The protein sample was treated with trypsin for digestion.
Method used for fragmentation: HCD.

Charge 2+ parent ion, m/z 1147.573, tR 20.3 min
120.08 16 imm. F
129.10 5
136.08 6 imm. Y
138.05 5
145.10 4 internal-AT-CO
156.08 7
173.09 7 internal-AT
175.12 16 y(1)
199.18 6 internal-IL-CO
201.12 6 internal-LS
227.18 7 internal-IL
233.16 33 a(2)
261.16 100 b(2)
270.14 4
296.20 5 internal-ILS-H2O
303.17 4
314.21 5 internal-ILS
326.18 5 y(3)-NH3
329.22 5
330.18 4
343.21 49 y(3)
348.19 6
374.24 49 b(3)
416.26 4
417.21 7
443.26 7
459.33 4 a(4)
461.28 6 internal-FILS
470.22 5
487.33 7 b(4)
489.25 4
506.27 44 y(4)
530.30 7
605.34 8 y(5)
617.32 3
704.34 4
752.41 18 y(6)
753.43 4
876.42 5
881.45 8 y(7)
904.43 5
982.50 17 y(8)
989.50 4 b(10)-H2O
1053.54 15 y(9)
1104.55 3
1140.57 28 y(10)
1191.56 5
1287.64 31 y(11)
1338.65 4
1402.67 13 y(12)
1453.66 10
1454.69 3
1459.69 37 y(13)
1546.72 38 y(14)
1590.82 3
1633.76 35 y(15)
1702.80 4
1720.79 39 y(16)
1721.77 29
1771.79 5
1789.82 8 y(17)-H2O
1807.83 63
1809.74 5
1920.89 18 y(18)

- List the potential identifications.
  LFILSSSSGDFSATEFVYPAR
Conf.: almost certain, 99%